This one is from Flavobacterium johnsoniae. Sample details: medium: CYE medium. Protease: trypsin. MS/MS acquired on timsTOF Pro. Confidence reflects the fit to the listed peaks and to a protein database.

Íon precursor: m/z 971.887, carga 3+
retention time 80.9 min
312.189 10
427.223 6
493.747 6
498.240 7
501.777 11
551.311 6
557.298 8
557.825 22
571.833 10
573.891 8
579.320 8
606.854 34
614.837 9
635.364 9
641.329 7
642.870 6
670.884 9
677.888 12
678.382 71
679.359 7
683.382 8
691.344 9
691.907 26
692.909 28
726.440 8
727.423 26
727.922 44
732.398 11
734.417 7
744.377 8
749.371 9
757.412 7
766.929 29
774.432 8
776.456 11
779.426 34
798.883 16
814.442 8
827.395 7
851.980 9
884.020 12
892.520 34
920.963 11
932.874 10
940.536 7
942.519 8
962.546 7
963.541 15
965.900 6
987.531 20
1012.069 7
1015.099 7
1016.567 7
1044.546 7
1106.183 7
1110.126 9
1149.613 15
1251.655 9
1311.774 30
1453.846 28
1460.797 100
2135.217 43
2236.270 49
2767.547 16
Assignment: LLVPIHDLDPVVAAPLTDAALTPYSAIK (90%)
Elemental formula: C136H221N31O39
Theoretical neutral mass: 2912.6263 Da
Share of listed intensity explained: 58%
Backbone bonds with an ion: 12 of 27
Source protein: alcohol dehydrogenase (SAMN05444388_11243, A0A1M5TUD4)
Protein positions: 132-159
Species: Flavobacterium johnsoniae
Order taken from the database: L1-D9, P10-V11, P15-T17, P23-I27
Explained peaks:
312.189 10 <none>
427.223 6 <int PLTD>
493.747 6 <none>
498.240 7 <none>
501.777 11 <none>
551.311 6 <none>
557.298 8 <none>
557.825 22 <none>
571.833 10 <none>
573.891 8 <none>
579.320 8 <none>
606.854 34 <b11^2>
614.837 9 <none>
635.364 9 <none>
641.329 7 <none>
642.870 6 <none>
670.884 9 <none>
677.888 12 <none>
678.382 71 <y6>
679.359 7 <none>
683.382 8 <none>
691.344 9 <int PIHDLD>
691.907 26 <b13^2>
692.909 28 <none>
726.440 8 <none>
727.423 26 <b14^2>
727.922 44 <b14^2 M+1>
732.398 11 <none>
734.417 7 <none>
744.377 8 <none>
749.371 9 <none>
757.412 7 <y15-H2O^2>
766.929 29 <none>
774.432 8 <none>
776.456 11 <none>
779.426 34 <y7>
798.883 16 <none>
814.442 8 <none>
827.395 7 <none>
851.980 9 <none>
884.020 12 <none>
892.520 34 <y8>
920.963 11 <none>
932.874 10 <none>
940.536 7 <b18^2>
942.519 8 <none>
962.546 7 <none>
963.541 15 <y9>
965.900 6 <none>
987.531 20 <none>
1012.069 7 <none>
1015.099 7 <none>
1016.567 7 <b9>
1044.546 7 <none>
1106.183 7 <none>
1110.126 9 <none>
1149.613 15 <y11>
1251.655 9 <none>
1311.774 30 <b12>
1453.846 28 <b14>
1460.797 100 <y14>
2135.217 43 <b21>
2236.270 49 <b22>
2767.547 16 <b27>